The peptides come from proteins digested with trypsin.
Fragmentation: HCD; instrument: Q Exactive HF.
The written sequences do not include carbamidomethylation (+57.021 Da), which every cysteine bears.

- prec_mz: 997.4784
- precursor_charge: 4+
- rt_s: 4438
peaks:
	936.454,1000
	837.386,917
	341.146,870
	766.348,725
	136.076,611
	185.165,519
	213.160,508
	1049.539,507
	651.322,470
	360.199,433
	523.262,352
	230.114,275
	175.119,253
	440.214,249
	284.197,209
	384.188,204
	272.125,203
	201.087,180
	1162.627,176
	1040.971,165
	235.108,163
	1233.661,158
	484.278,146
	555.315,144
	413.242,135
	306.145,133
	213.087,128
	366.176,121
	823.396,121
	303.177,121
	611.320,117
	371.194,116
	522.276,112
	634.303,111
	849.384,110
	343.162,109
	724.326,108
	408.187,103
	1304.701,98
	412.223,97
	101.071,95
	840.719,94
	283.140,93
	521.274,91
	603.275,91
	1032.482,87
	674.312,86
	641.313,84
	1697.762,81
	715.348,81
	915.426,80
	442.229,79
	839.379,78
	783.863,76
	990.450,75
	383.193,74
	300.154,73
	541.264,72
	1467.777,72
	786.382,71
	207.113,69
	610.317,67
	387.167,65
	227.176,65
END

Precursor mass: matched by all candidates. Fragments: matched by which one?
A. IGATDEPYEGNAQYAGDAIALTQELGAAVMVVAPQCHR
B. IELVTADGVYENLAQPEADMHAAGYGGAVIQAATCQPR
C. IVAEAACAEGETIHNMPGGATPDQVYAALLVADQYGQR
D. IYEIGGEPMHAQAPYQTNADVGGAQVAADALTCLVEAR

The answer is C, IVAEAACAEGETIHNMPGGATPDQVYAALLVADQYGQR. b and y ions matched to peaks: 1 for A, 1 for B, 25 for C and 2 for D.

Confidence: very high
Matched peaks: 175.119 [y1] | 303.177 [y2] | 360.199 [y3] | 523.262 [y4] | 651.322 [y5] | 766.348 [y6] | 837.386 [y7] | 936.454 [y8] | 1049.539 [y9] | 1162.627 [y10] | 1233.661 [y11] | 1304.701 [y12] | 213.160 [b2] | 284.197 [b3] | 413.242 [b4] | 484.278 [b5] | 555.315 [b6] | 715.348 [b7] | 786.382 [b8] | 915.426 [b9] | 783.863 [b15^2] | 1697.762 [b16] | 849.384 [b16^2] | 990.450 [b20^2] | 1040.971 [b21^2] | 185.165 [a2] | 201.087 [int(AE)] | 207.113 [int(YA-CO)] | 213.087 [int(PD)] | 227.176 [int(LL)] | 230.114 [int(GAT)] | 235.108 [int(YA)] | 272.125 [int(AEA)] | 283.140 [int(PGGA)] | 300.154 [int(VAE)] | 306.145 [int(YAA)] | 341.146 [int(PDQ)] | 343.162 [int(DQV)] | 371.194 [int(VAEA)] | 384.188 [int(PGGAT)] | 440.214 [int(PDQV)] | 603.275 [int(PDQVY)] | 674.312 [int(PDQVYA)] | 101.071 [imm(Q)] | 136.076 [imm(Y)]